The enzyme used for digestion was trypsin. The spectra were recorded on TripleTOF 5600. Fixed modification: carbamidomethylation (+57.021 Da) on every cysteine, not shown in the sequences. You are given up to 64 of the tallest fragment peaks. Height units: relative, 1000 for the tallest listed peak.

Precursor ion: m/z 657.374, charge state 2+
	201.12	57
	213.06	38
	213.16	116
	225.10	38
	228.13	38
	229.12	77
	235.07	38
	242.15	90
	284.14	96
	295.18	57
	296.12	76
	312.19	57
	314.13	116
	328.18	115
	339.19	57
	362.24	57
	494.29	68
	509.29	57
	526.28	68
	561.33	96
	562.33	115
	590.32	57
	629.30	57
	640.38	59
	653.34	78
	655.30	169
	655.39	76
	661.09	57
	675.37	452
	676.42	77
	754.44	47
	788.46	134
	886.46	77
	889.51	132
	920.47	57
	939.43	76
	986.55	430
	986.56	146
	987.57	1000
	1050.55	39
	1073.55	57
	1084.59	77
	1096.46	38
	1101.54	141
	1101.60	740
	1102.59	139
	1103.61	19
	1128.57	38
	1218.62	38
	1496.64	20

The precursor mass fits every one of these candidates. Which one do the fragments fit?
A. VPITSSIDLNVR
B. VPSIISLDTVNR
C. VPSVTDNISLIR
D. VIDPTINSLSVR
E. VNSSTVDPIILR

D. Series b and y, matched ions: 0 for A, 0 for B, 0 for C, 8 for D and 0 for E.

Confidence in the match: secure, 99%
Peak identities:
  213.16 b2
  526.28 b5
  561.33 y5
  675.37 y6
  788.46 y7
  889.51 y8
  986.56 y9
  1101.60 y10